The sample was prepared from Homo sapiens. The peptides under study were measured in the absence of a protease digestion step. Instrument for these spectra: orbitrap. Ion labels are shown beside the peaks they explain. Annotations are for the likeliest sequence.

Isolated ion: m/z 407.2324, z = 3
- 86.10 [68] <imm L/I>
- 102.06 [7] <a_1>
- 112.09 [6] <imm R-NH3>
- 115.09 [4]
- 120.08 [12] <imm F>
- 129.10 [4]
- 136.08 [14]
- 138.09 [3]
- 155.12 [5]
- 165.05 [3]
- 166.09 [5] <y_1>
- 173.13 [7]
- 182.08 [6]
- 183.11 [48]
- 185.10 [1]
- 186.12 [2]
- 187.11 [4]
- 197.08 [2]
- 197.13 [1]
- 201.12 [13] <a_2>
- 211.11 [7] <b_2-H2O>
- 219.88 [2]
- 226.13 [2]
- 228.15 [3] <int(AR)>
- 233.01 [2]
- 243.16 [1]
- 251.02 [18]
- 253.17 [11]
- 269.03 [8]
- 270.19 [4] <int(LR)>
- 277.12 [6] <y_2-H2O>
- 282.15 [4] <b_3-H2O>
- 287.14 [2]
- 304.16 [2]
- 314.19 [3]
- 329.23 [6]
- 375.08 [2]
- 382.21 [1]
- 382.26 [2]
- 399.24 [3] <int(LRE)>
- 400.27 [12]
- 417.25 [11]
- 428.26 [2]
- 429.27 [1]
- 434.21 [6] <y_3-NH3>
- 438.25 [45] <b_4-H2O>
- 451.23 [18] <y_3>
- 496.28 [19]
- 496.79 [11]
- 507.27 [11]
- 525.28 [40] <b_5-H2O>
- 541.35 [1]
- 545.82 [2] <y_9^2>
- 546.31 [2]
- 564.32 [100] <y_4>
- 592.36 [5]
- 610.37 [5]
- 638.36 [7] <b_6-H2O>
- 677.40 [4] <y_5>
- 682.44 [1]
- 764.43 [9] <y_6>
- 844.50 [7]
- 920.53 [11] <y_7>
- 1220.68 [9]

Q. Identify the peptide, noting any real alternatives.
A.
  EVARSILREF: confident

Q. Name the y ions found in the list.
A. y1, y3, y4, y5, y6, y7 and y9.

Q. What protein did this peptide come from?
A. E3 ubiquitin-protein ligase CBL-B (CBLB, Q13191), residues 961 to 970.

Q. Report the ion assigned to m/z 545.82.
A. Assignment for m/z 545.82: y_9^2, i.e. the last 9 residues (VARSILREF), charge 2+.

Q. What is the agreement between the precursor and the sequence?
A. Expected m/z 407.2313; deviation +2.7 ppm.